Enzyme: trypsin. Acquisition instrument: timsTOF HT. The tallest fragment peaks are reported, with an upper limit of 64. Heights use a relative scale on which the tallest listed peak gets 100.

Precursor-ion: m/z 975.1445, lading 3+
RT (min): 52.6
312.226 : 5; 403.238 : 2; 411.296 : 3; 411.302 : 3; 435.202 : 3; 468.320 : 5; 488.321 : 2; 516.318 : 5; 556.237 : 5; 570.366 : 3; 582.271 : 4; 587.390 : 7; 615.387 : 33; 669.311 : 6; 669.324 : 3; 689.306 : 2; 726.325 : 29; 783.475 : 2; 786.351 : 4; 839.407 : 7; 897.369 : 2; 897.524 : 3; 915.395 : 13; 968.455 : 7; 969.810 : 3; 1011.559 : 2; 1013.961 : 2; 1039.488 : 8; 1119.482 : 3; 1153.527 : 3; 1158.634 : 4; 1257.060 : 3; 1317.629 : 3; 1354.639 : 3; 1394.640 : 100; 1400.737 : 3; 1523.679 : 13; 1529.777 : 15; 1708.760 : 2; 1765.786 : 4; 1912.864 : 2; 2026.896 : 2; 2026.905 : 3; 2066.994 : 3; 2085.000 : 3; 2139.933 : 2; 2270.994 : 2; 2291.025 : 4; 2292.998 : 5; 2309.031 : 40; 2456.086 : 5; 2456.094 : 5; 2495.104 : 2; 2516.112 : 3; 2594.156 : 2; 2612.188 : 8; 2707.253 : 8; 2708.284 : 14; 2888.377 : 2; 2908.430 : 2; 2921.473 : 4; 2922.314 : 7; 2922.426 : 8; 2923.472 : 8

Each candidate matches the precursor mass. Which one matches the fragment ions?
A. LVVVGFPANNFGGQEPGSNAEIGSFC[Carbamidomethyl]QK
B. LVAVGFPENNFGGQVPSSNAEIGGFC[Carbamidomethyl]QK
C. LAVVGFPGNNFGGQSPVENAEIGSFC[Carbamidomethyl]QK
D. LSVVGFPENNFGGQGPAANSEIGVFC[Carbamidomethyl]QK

Best fit: A
Compare the matched b and y ions: 30 for A, 4 for B, 9 for C and 2 for D.

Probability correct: 0.99
Interpreted peaks: 435.202 y(3); 582.271 y(4); 669.311 y(5); 726.325 y(6); 839.407 y(7); 968.455 y(8); 1039.488 y(9); 1153.527 y(10); 1394.640 y(13); 1523.679 y(14); 1708.760 y(16); 1765.786 y(17); 1912.864 y(18); 2026.896 y(19); 1013.961 y(19)^2; 2309.031 y(22); 2456.094 y(23); 1257.060 y(24)^2; 2612.188 y(25); 312.226 b(3); 411.296 b(4); 468.320 b(5); 615.387 b(6); 783.475 b(8); 897.524 b(9); 1011.559 b(10); 1158.634 b(11); 1400.737 b(14); 1529.777 b(15); 2085.000 b(21); 689.306 y(13)-NH3^2; 2291.025 y(22)-H2O; 2495.104 y(24)-H2O; 2594.156 y(25)-H2O; 2066.994 b(21)-H2O; 587.390 a(6); 403.238 internal VVGF; 556.237 internal PGSNAE